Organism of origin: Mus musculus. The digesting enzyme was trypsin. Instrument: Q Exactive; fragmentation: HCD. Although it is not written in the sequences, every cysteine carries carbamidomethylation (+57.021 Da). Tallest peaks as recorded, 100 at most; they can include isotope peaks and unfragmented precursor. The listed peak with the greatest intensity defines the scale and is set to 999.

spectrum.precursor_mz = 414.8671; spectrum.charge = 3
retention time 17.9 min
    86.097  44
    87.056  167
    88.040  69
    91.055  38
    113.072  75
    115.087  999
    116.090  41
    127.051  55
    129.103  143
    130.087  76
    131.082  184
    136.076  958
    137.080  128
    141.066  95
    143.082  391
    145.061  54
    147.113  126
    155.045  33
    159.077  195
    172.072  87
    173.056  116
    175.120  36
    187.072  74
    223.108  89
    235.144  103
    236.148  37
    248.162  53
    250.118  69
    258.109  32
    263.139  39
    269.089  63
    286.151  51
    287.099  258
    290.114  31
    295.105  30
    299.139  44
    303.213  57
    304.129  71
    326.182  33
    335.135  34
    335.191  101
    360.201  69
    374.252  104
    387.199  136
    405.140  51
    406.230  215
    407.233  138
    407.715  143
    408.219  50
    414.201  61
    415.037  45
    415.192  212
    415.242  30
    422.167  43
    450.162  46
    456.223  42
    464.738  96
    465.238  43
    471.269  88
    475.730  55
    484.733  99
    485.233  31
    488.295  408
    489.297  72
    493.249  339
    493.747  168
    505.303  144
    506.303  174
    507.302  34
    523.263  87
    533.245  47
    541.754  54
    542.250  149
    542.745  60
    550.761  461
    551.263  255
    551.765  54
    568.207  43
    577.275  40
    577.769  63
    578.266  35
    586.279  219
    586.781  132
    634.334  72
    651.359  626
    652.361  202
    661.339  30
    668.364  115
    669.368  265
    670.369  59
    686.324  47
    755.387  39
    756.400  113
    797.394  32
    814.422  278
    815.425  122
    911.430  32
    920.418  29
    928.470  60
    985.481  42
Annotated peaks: 147.113 is y1 +K, 303.213 is y2 +R, 374.252 is y3 +A, 488.295 is y4 +N, 651.359 is y5 +Y, 326.182 is y5++, 814.422 is y6 +Y, 407.715 is y6++, 928.470 is y7 +N, 464.738 is y7++, 985.481 is y8 +G, 493.249 is y8++, 550.761 is y9++ +D, 586.279 is y10++ +A, 143.082 is b2 +AA, 258.109 is b3 +D, 129.103 is y1-H2O, 130.087 is y1-NH3, 471.269 is y4-NH3, 634.334 is y5-NH3, 797.394 is y6-NH3, 911.430 is y7-NH3, 456.223 is y7-NH3++, 484.733 is y8-NH3++, 541.754 is y9-H2O++, 542.250 is y9-NH3++, 577.275 is y10-H2O++, 577.769 is y10-NH3++, 115.087 is a2, 145.061 is internal-DG-CO, 159.077 is internal-AD-CO, 172.072 is internal-GN, 173.056 is internal-DG, 187.072 is internal-AD, 287.099 is internal-DGN, 335.135 is internal-GNY, 450.162 is internal-DGNY, 87.056 is immonium N, 88.040 is immonium D, 136.076 is immonium Y, 116.090 is a2 isotope, 137.080 is immonium Y isotope, 408.219 is y6++ isotope, 465.238 is y7++ isotope, 485.233 is y8-NH3++ isotope, 489.297 is y4 isotope, 493.747 is y8++ isotope, 551.263 is y9++ isotope, 551.765 is y9++ 2nd isotope, 578.266 is y10-NH3++ isotope, 586.781 is y10++ isotope, 652.361 is y5 isotope, 815.425 is y6 isotope
Plausible peptides:
- AADGNYYNARK | secure, 99%
PTMs: none
Backbone bonds with an ion: 10 of 10
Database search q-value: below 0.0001
Species: Mus musculus
Precursor neutral mass: 1241.579 Da
Residues the ladder does not order: none